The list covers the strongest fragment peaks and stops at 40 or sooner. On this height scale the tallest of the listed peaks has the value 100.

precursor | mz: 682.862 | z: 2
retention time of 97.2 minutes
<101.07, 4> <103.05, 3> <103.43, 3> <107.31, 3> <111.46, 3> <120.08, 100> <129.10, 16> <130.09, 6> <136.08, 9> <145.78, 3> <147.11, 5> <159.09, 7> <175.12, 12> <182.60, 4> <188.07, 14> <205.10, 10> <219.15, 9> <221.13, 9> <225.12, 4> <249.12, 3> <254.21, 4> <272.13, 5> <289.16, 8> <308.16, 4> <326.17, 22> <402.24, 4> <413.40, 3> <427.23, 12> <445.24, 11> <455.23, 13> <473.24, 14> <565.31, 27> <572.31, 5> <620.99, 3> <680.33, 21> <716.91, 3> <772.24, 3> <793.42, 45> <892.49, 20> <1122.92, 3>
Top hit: [-17.0265]-QLTFVLDYINR, almost certain
Mods: cyclisation to pyroglutamate on the N-terminus
Elemental formula: C64H97N15O18
Calculated mass: 1363.7136 Da
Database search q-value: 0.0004
Neutral mass: 1363.709 Da
Fragment matches: [(101.07, "imm. Q"), (120.08, "imm. F"), (136.08, "imm. Y"), (175.12, "y1"), (221.13, "internal TF-CO"), (225.12, "b2"), (249.12, "internal TF"), (272.13, "y2-NH3"), (289.16, "y2"), (308.16, "b3-H2O"), (326.17, "b3"), (402.24, "y3"), (445.24, "a4"), (455.23, "b4-H2O"), (473.24, "b4"), (565.31, "y4"), (572.31, "b5"), (680.33, "y5"), (793.42, "y6"), (892.49, "y7")]

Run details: The sample analysed here came from Mus musculus. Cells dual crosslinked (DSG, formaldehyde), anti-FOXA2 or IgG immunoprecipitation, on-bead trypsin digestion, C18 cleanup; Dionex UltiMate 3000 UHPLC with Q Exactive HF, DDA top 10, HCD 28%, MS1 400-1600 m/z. Sample conditions: strain: Fh1fl/fl cell line; material: cells; genotype: wild type (Fh1 floxed); time: 48 hours culture; extract: RIME immunoprecipitation, on-bead tryptic digest. The proteins were cleaved with trypsin. Data were collected with HCD fragmentation on Q Exactive HF.